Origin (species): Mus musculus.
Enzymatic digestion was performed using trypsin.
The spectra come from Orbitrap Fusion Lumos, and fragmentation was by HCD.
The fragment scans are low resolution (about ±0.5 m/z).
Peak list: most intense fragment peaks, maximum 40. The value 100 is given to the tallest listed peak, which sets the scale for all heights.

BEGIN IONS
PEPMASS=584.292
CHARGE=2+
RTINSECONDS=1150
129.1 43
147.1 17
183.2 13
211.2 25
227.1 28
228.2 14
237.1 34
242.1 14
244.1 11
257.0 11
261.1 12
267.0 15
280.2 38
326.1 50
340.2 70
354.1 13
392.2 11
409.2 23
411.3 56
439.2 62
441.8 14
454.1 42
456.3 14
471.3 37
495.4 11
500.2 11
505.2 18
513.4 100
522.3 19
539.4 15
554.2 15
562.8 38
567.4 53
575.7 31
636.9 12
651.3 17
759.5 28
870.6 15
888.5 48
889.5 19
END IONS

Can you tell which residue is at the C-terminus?
Lysine, i.e. K.

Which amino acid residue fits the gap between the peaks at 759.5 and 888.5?
The step is 129.0; glutamate (E) has residue mass 129.0 and matches it.

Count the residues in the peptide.
It has 9 residues.

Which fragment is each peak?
{"129.1": "y1-18", "147.1": "y1", "244.1": "y2-17", "261.1": "y2", "280.2": "b2", "392.2": "b3-17", "409.2": "b3", "513.4": "y8^2+", "522.3": "b4", "575.7": "prec-18^2+", "651.3": "b5", "759.5": "y6", "888.5": "y7", "889.5": "y7 iso1"}

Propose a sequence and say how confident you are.
- (carb)-VHELEQQNK (0.85)

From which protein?
Neurofilament light polypeptide (Nefl, P08551), residues 108 to 116.

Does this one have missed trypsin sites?
Count: 0.